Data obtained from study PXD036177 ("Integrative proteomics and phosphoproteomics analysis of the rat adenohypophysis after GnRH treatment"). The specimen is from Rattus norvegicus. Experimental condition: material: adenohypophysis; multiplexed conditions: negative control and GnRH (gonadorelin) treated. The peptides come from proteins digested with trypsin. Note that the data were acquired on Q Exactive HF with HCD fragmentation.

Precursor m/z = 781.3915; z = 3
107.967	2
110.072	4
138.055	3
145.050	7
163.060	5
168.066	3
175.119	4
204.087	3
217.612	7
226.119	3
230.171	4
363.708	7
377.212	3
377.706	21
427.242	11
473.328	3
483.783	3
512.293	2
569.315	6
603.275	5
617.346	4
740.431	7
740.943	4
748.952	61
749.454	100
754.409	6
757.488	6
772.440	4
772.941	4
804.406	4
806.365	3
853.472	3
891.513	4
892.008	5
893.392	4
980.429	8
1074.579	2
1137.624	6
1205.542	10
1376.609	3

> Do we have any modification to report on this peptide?
Yes, the following: a TMT 6/10/11-plex tag on the N-terminus.

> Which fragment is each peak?
175.12 → y1 +R
806.37 → y8
893.39 → y9 +S
980.43 → y10 +S
1205.54 → y12 +PQ
603.28 → y12^2
1376.61 → y14 +GN
617.35 → b4
754.41 → b5 +H
377.71 → b5^2
853.47 → b6 +V
427.24 → b6^2
483.78 → b7^2 +L
512.29 → b8^2 +G
1137.62 → b9 +N
569.32 → b9^2
110.07 → Imm-H
230.17 → tag ion

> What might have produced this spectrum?
[TMT6plex]-TQTGHVLGNPQSSGTAEASDR
Match confidence: firm
Could also be: -